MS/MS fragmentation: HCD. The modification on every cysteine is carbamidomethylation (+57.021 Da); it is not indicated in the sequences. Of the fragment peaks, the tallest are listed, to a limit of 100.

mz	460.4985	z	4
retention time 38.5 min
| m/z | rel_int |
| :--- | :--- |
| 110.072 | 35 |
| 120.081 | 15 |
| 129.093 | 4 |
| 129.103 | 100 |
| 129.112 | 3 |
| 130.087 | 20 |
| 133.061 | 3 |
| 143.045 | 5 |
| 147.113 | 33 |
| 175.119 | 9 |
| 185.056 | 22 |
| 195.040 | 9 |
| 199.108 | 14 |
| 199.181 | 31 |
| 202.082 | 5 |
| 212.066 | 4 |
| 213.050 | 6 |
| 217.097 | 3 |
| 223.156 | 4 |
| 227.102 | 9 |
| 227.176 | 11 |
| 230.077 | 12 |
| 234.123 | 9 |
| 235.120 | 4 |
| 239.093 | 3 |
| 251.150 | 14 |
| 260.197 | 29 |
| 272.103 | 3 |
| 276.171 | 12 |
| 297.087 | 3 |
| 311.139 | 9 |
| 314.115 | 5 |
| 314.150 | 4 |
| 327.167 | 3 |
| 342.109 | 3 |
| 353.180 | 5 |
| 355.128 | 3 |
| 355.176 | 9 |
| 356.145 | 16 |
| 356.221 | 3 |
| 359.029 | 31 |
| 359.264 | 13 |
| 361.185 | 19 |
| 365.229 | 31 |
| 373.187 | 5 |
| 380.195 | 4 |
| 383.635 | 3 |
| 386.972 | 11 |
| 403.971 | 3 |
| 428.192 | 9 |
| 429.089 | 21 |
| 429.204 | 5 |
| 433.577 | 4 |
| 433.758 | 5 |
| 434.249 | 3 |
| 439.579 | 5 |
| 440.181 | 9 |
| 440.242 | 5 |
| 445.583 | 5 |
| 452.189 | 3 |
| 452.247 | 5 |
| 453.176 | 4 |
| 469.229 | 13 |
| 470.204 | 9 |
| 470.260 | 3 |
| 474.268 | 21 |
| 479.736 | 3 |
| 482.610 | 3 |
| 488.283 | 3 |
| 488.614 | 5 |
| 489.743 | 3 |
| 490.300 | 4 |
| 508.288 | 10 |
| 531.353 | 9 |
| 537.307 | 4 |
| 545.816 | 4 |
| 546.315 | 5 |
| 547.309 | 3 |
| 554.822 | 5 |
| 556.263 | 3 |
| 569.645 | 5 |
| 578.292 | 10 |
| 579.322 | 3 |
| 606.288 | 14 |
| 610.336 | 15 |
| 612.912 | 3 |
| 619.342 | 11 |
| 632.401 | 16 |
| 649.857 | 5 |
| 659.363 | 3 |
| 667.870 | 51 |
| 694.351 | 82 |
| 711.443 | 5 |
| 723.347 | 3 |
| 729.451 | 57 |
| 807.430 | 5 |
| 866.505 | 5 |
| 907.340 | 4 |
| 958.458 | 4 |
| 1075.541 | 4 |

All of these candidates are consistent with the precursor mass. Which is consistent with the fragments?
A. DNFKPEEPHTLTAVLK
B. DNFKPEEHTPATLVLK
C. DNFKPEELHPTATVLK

C
Match counts for b and y ions: 12 for A, 11 for B and 17 for C.

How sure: 99%
Labelled peaks:
imm(H) 110.072
imm(F) 120.081
y1-H2O 129.103
y1-NH3 130.087
y1 147.113
a2 202.082
b2-H2O 212.066
b2-NH3 213.050
b2 230.077
y2 260.197
PEE internal 356.145
y7-H2O++ 356.221
y3 359.264
y7++ 365.229
ELH internal 380.195
y8++ 433.758
y12+++ 445.583
PEEL internal 469.229
PTATV internal 470.260
y13+++ 488.283
y9++ 490.300
y5 531.353
y14+++ 537.307
y10-H2O++ 545.816
y10-NH3++ 546.315
y10++ 554.822
PEELH internal 606.288
y11-H2O++ 610.336
y11++ 619.342
y6 632.401
y12-NH3++ 659.363
y12++ 667.870
y7-H2O 711.443
y7 729.451
y8 866.505